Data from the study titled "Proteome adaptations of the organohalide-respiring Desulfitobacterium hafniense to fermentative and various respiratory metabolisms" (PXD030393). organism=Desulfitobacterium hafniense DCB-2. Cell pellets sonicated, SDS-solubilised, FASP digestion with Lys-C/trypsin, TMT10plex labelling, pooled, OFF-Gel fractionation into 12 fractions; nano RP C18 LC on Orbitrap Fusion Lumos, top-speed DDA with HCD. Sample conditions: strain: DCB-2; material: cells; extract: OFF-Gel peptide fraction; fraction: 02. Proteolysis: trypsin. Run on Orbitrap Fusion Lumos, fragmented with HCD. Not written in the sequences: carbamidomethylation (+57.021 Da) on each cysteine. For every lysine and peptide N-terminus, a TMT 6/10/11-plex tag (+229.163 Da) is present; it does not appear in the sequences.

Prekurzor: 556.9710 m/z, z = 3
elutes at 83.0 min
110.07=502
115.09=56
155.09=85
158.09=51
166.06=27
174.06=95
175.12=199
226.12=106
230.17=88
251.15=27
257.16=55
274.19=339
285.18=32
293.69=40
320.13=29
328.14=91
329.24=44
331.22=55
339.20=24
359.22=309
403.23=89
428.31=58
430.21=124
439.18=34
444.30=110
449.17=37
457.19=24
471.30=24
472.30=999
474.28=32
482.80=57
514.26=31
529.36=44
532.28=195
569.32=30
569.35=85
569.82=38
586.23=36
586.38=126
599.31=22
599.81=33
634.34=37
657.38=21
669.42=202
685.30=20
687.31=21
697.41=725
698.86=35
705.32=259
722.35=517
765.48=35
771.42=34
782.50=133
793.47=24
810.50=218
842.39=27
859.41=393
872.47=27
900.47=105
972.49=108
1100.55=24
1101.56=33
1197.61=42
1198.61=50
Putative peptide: ELPQIHW[Trp->Kynurenin]EEVR
How sure: very likely
Modified residues: oxidation to kynurenine on W7
Error: +4.6 ppm
Cleavages seen: 10 of 10
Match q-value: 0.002
Measured neutral mass: 1667.891 Da
Matched peaks: imm H (110.07), y1-NH3 (158.09), y1 (175.12), internal-PQ (226.12), intact tag (230.17), internal-IH (251.15), y2-NH3 (257.16), y2 (274.19), internal-W[Trp->Kynurenin]E (320.13), internal-HW[Trp->Kynurenin] (328.14), a1 (331.22), internal-LPQ (339.20), b1 (359.22), y3 (403.23), y6²⁺ (430.21), internal-HW[Trp->Kynurenin]E-H2O (439.18), a2 (444.30), internal-W[Trp->Kynurenin]EE (449.17), internal-HW[Trp->Kynurenin]E (457.19), b2 (472.30), b6²⁺ (474.28), y4-H2O (514.26), y4 (532.28), b7²⁺ (569.32), b3 (569.35), b7²⁺+i (569.82), internal-HW[Trp->Kynurenin]EE (586.23), y9²⁺ (599.31), a4 (669.42), b4 (697.41), y5-NH3 (705.32), y5 (722.35), a5 (782.50), b5-NH3 (793.47), b5 (810.50), y6-NH3 (842.39), y6 (859.41), y7 (972.49), y8 (1100.55), y8+i (1101.56), y9 (1197.61), y9+i (1198.61)